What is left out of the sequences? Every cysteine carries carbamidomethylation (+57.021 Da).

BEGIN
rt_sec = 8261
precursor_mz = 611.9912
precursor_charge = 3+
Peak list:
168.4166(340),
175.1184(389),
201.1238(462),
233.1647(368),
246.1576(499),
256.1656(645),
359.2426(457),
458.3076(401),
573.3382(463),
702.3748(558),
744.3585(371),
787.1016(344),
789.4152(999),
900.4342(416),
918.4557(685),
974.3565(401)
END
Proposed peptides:
  AALATLDLFESEDVLAR: very strong, 99%
Chemical formula: C81H132N20O28
Calculated monoisotopic mass: 1832.9520 Da
Error: -0.1 ppm
Cleavages seen: 9 of 16
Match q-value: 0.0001
Protein match: Adenosylmethionine-8-amino-7-oxononanoate aminotransferase (bioA, Q1LS76)
Protein positions: 368-384
Identified fragments: y1 175.1184, y2 246.1576, y3 359.2426, y4 458.3076, y5 573.3382, y6 702.3748, y7 789.4152, y8 918.4557, b3 256.1656, y8-H2O 900.4342

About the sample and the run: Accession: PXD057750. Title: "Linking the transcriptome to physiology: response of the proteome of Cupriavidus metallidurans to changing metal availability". Sample origin: Cupriavidus metallidurans CH34. Cupriavidus metallidurans CH34 and its plasmid-free derivative AE104 were challenged with a toxic metal mix or starved of metals with EDTA and compared with untreated controls. Label-free bottom-up proteomics measured the proteome changes after 3 hours (1.5 cell duplications), in soluble and membrane fractions. The sample: medium: Tris-buffered mineral salt medium with sodium gluconate. The enzyme used for digestion was trypsin. The measurements used Orbitrap Exploris 480 as the mass spectrometer and HCD for fragmentation.